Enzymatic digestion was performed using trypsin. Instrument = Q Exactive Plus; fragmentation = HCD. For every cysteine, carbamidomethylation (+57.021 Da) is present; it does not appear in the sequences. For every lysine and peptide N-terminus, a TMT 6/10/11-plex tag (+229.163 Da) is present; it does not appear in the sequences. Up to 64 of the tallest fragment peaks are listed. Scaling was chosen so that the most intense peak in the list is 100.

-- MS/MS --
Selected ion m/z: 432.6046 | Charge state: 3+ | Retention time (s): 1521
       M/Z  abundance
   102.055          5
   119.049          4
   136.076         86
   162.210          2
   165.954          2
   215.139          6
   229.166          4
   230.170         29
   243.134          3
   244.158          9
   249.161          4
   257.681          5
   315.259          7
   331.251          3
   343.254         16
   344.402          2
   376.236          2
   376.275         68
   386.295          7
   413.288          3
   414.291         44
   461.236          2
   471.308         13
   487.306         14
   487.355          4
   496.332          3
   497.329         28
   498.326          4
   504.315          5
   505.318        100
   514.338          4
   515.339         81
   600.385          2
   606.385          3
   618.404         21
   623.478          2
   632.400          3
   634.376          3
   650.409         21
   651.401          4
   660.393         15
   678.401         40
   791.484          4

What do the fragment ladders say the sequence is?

The precursor appears at m/z 432.6046 with charge 3+; its neutral mass is 1294.792 Da.

y ladder from the C-terminus, baseline water + proton = 19.018:
y1 376.275: +357.257 = K(+229.16)
y2 505.318: +129.043 = E
y3 618.404: +113.086 = L/I
Going from the last y ion to the whole peptide (MH+): 677.40 = an unassigned stretch

The b series is read from the N-terminus and starts from a proton (1.007):
b1 343.254: +342.247 = L/I with the terminal +229.16
b2 414.291: +71.037 = A
b3 515.339: +101.048 = T
b4 678.401: +163.062 = Y
b5 791.484: +113.083 = L/I
Taking water and the last b ion from MH+ leaves 486.30 = a mass that would fit E + K(+229.16)

Result: LATYLEK, 1294.790 Da (calculated). Telling L from I takes more than these masses.

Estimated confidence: 99%
Assigned peaks:
Imm-E 102.055
Imm-Y 136.076
internal LE-CO 215.139
cleaved tag 230.170
internal LE 243.134
y2-H2O++ 244.158
a1 315.259
b1 343.254
y1 376.275
a2 386.295
b2 414.291
y2-H2O 487.306
b3-H2O 497.329
y2 505.318
b3 515.339
y3 618.404
a4 650.409
b4-H2O 660.393
b4 678.401
b5 791.484